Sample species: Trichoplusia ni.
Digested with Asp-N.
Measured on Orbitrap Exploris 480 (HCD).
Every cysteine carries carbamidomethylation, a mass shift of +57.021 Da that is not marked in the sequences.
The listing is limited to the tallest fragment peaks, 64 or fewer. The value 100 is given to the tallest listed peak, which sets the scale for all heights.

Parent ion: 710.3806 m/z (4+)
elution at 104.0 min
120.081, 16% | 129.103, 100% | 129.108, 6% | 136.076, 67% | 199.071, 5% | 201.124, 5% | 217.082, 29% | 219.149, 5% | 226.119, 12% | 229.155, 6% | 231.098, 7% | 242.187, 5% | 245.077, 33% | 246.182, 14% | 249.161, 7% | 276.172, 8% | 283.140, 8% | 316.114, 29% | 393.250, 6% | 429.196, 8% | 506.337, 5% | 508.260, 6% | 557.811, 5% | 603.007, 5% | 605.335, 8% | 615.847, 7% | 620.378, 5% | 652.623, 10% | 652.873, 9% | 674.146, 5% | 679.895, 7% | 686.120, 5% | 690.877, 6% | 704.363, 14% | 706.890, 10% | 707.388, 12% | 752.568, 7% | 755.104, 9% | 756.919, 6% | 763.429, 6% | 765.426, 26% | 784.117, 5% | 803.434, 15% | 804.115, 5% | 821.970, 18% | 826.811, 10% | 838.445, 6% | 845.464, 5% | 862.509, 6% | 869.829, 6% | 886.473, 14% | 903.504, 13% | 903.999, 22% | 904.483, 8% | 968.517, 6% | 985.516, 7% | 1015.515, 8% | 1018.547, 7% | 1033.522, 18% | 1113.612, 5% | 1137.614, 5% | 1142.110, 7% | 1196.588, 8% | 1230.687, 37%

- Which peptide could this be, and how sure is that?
    DEALKFVTEYLGNKPGDVNKNLFKV: 99%

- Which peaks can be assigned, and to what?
  136.076,imm Y
1230.687,y11
245.077,b2
316.114,b3
217.082,a2
765.426,y14(2+)
903.999,y16(2+) isotope
1033.522,b9
821.970,y15(2+)
120.081,imm F
803.434,b7
704.363,b6
886.473,b8-H2O
246.182,y2
903.504,y16(2+)
1196.588,b10
276.172,internal KF
1015.515,b9-H2O
904.483,b8
429.196,b4
1018.547,y18(2+)
231.098,internal TE
679.895,y12(2+)
615.847,y11(2+)
393.250,y3
862.509,y7
508.260,b9-H2O(2+)
229.155,y2-NH3
756.919,y14-NH3(2+)
201.124,internal VT
242.187,internal LK
620.378,y5
804.115,y21(3+)
506.337,y4

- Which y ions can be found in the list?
  y2, y3, y4, y5, y7, y11, y12, y14, y15, y16, y18 and y21.

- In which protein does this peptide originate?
  Isoleucine--tRNA ligase, cytoplasmic (LOC113503469, A0A7E5WKN8), residues 1189 to 1213.

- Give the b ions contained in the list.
  b2, b3, b4, b6, b7, b8, b9 and b10.